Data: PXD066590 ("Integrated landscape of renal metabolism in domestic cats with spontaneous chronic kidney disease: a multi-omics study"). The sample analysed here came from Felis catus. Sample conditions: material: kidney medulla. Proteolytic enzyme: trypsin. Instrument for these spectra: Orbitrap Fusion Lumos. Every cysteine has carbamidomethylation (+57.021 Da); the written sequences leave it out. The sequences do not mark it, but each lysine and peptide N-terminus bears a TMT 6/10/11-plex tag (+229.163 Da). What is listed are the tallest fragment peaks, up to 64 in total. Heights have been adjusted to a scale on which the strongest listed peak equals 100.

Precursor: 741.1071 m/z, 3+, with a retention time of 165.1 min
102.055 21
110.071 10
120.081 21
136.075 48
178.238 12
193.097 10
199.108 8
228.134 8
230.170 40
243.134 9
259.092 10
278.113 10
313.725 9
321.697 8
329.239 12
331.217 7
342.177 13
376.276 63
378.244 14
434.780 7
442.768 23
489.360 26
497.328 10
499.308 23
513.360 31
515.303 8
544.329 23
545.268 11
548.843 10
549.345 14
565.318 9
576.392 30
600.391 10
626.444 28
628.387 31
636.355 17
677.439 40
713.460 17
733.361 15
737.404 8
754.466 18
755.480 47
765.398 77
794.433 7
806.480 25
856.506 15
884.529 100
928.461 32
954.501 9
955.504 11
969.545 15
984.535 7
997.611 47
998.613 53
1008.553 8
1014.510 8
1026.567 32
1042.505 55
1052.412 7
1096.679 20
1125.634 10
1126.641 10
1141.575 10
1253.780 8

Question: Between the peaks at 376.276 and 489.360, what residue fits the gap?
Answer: A residue mass of 113.084, that of leucine or isoleucine (L/I), matches the observed gap of 113.084.

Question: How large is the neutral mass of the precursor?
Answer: (m/z − 1.00728) × 3 = 2220.299 Da.

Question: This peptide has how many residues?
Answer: It has 16 residues.

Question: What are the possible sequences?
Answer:
1. VAIIEELVVGYETSLK - firm

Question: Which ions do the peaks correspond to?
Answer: {"y1+": 376.276, "y2+": 489.360, "y3+": 576.392, "y4+": 677.439, "y5+": 806.480, "y6+": 969.545, "y7+": 1026.567, "y8+": 1125.634, "b1+": 329.239, "b3+": 513.360, "b4+": 626.444, "b5+": 755.480, "b6+": 884.529, "b7+": 997.611, "b8+": 1096.679, "y7-H2O+": 1008.553, "int IE": 243.134, "int EE": 259.092, "immonium E": 102.055, "immonium Y": 136.075, "whole tag": 230.170, "b7+ isotope": 998.613, "y8+ isotope": 1126.641}